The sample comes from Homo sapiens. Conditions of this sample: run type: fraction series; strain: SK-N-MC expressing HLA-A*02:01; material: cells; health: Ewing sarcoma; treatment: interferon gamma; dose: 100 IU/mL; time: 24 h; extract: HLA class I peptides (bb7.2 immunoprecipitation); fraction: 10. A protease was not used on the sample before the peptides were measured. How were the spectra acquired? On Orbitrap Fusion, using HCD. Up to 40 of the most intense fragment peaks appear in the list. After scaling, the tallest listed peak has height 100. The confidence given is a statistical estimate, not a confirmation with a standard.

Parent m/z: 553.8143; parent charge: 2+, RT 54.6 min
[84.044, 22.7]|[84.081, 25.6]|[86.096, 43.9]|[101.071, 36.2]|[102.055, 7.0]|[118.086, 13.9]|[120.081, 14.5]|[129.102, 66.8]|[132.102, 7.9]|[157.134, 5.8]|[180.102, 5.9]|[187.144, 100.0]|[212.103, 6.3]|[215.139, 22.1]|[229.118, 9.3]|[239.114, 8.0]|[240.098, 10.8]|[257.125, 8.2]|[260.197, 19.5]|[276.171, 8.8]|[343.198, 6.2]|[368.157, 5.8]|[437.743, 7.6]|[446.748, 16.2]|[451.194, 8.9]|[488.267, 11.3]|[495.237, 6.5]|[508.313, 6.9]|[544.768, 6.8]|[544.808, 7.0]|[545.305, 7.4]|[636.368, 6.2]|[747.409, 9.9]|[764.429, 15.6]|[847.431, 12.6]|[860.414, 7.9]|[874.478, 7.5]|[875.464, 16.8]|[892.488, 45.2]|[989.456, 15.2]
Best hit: TLQQQTFKI (firm)
Molecular formula: C50H83N13O15
Calculated monoisotopic mass: 1105.6132 Da
Intensity explained: 72%
Bonds covered: 6 of 8
Neutral mass: 1105.614 Da
Peaks accounted for: 84.044 (imm Q-NH3); 84.081 (imm K-NH3); 86.096 (imm L/I); 101.071 (imm Q); 120.081 (imm F); 132.102 (y1); 187.144 (a2); 215.139 (b2); 257.125 (int QQ); 260.197 (y2); 276.171 (int FK); 343.198 (b3); 437.743 (y7-H2O++); 446.748 (y7++); 488.267 (b8++); 508.313 (y4); 544.808 (prec-H2O++); 545.305 (prec-NH3++); 636.368 (y5); 747.409 (y6-NH3); 764.429 (y6); 847.431 (b7); 874.478 (y7-H2O); 875.464 (y7-NH3); 892.488 (y7)